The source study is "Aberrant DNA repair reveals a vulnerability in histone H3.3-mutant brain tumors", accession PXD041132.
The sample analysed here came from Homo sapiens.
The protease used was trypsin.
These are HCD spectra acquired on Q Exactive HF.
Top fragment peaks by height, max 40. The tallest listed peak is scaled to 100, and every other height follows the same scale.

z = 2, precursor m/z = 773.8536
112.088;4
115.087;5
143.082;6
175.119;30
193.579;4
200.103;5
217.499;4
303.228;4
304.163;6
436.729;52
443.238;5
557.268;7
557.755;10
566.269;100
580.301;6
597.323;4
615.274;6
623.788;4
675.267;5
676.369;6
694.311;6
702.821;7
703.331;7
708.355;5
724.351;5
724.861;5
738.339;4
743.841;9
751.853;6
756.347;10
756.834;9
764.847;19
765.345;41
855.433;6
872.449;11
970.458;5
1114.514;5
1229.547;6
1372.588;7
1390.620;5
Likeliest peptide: AAGTDGSDFQHRER
Estimated confidence: 99%
Close rivals: none found
PTMs: none | Chemical formula: C62H95N23O24 | Calculated monoisotopic mass: 1545.6920 Da | Precursor error: +0.4 ppm | Share of listed intensity explained: 72% | Backbone bonds with an ion: 9 of 13 | Species: Homo sapiens | Measured neutral mass: 1545.693 Da | Stretches of unproven order: G6-D8, F9-Q10, H11-R12
Annotated peaks:
112.088;4 [imm. R-NH3]
115.087;5 [a_2]
143.082;6 [b_2]
175.119;30 [y_1]
193.579;4 [none]
200.103;5 [b_3]
217.499;4 [none]
303.228;4 [none]
304.163;6 [y_2]
436.729;52 [none]
443.238;5 [y_3-NH3]
557.268;7 [y_9-H2O++]
557.755;10 [y_9-NH3++]
566.269;100 [y_9++]
580.301;6 [y_4-NH3]
597.323;4 [y_4]
615.274;6 [y_10-NH3++]
623.788;4 [y_10++]
675.267;5 [b_8]
676.369;6 [none]
694.311;6 [y_12-NH3++]
702.821;7 [y_12++]
703.331;7 [none]
708.355;5 [y_5-NH3]
724.351;5 [none]
724.861;5 [none]
738.339;4 [y_13++]
743.841;9 [none]
751.853;6 [none]
756.347;10 [none]
756.834;9 [none]
764.847;19 [parent-H2O++]
765.345;41 [parent-NH3++]
855.433;6 [y_6-NH3]
872.449;11 [y_6]
970.458;5 [y_7-NH3]
1114.514;5 [y_9-NH3]
1229.547;6 [y_10-NH3]
1372.588;7 [b_13]
1390.620;5 [none]